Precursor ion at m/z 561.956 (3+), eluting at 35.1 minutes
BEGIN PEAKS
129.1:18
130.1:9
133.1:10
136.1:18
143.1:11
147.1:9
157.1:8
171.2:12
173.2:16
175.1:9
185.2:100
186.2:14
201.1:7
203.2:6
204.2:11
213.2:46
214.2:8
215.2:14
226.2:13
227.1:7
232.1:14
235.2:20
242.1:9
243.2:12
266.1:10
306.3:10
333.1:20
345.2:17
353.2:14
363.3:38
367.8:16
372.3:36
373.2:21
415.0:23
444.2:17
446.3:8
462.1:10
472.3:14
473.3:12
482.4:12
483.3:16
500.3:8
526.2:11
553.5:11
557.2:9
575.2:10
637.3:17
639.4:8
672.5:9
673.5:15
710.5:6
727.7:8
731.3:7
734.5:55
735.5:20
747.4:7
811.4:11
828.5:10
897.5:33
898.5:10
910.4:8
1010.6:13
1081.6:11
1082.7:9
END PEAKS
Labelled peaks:
- 129.1: y1-H2O
- 136.1: immonium Y
- 147.1: y1
- 185.2: a2
- 213.2: b2
- 367.8: y6++
- 372.3: y3
- 482.4: y4-H2O
- 483.3: y4-NH3
- 500.3: y4
- 637.3: y5
- 734.5: y6
- 735.5: y6 13C
- 897.5: y7
- 898.5: y7 13C
- 1010.6: y8
- 1081.6: y9
- 1082.7: y9 13C
Peptide: VLETC[+57.0215]AIYPHQPQK (0.99)
Elemental formula: C75H118N20O22S; Bonds covered: 9 of 13; Order taken from the database: V1-L2, E3-C5, P12-Q13

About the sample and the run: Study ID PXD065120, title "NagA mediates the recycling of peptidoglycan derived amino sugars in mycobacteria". The sample was sourced from Mycolicibacterium smegmatis. Sample conditions: material: whole cells; medium: Middlebrook 7H9; time: mid-exponential phase (OD600 0.8); genotype: wild type. Proteins were digested with trypsin. Measured on Orbitrap Fusion. MS2 resolution: low (0.5 m/z tolerance).